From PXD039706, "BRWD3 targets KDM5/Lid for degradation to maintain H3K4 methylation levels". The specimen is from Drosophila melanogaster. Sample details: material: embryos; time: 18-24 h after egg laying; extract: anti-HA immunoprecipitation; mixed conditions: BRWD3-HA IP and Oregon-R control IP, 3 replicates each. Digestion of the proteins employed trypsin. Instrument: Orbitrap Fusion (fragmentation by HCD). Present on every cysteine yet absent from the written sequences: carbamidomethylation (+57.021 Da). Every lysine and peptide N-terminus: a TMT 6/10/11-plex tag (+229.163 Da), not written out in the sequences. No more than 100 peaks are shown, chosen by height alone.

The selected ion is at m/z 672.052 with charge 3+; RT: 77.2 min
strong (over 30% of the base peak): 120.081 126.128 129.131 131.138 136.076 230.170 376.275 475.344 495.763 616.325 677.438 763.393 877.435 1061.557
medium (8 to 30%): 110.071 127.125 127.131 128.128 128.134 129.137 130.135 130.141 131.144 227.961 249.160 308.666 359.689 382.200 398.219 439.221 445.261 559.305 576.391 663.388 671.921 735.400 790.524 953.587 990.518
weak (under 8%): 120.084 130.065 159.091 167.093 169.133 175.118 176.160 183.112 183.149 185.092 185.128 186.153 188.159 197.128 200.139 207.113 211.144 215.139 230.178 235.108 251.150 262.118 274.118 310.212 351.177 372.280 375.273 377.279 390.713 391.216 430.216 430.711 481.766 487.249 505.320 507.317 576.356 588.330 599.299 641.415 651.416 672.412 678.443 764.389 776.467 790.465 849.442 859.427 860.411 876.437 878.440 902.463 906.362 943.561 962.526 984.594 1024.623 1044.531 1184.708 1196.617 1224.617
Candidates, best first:
1. SQNGFNIAYITTVK (prob. 99%)
Formula: C86[13C]8H150N20[15N]2O26 | Theoretical neutral mass: 2013.1301 Da | Intensity explained: 75% | Protein match: Apolipophorins (apolpp, Q9V496) | Organism: Drosophila melanogaster | Observed mass: 2013.134 Da | Residues the ladder does not order: S1-Q2
Assignments:
ion	m/z
immonium F	120.081
reporter ion	126.128
reporter ion	127.125
reporter ion	127.131
reporter ion	128.128
reporter ion	128.134
reporter ion	129.131
reporter ion	129.137
reporter ion	130.135
reporter ion	130.141
reporter ion	131.138
reporter ion	131.144
immonium Y	136.076
internal-IA	185.128
internal-IT-H2O	197.128
internal-AY-CO	207.113
internal-IT	215.139
whole tag	230.170
internal-AY	235.108
internal-FN	262.118
y1	376.275
y1 M+1	377.279
b2	445.261
y2	475.344
b3	559.305
y3	576.391
a4	588.330
b4-NH3	599.299
b4	616.325
y4	677.438
y4 M+1	678.443
a5	735.400
b5	763.393
y5	790.524
a6	849.442
b6-H2O	859.427
b6-NH3	860.411
b6	877.435
b6 M+1	878.440
y6	953.587
a7	962.526
b7	990.518
y7	1024.623
b8-NH3	1044.531
b8	1061.557
b9	1224.617